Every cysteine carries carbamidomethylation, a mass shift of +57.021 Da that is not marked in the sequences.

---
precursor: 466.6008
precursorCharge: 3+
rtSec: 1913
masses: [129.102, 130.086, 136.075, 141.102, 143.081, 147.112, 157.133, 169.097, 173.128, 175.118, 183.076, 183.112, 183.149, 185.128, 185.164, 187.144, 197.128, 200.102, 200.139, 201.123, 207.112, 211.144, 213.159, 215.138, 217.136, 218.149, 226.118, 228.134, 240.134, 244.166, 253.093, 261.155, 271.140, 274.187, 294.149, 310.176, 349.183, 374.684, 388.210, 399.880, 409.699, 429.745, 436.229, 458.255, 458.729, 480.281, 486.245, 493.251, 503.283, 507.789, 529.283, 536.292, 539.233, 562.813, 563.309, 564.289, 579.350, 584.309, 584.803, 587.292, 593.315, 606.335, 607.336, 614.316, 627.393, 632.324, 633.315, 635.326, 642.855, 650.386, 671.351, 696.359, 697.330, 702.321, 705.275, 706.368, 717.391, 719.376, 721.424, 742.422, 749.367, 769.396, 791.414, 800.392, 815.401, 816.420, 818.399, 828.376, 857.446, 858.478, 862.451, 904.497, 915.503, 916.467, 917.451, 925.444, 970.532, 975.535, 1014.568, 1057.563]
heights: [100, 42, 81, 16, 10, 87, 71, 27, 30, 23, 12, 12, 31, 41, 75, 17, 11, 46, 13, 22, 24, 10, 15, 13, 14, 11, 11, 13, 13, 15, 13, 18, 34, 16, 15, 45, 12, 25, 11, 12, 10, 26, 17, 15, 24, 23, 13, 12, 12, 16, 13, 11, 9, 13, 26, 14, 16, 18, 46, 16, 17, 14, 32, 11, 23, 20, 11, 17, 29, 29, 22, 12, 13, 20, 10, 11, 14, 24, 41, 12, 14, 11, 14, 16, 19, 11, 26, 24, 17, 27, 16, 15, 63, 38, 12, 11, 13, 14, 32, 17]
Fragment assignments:
147.112,y1 +K
310.176,y2 +Y
480.281,y4 +GL
579.350,y5 +V
650.386,y6 +A
721.424,y7 +A
858.478,y8 +H
429.745,y8++
915.503,y9 +G
458.255,y9++
1014.568,y10 +V
507.789,y10++
607.336,y12++ +AQ
642.855,y13++ +A
185.128,b2 +IA
975.535,b11
129.102,y1-H2O
130.086,y1-NH3
563.309,y11-NH3++
157.133,a2
228.134,internal AVG
271.140,internal AAQ
136.075,Imm-Y
Call: IAAQVGHAAVGLYK
Conf.: confident
Calculated mass: 1396.7827 Da
Precursor mass error: -1.5 ppm
Intensity explained: 40%
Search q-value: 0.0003
Precursor neutral mass: 1396.781 Da

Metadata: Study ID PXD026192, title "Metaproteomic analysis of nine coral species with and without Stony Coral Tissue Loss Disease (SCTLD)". Sample details: organism: Dichocoenia stokesii; material: coral nubbin (tissue with skeleton). Digestion of the proteins employed trypsin. MS/MS acquired on Orbitrap Fusion Lumos.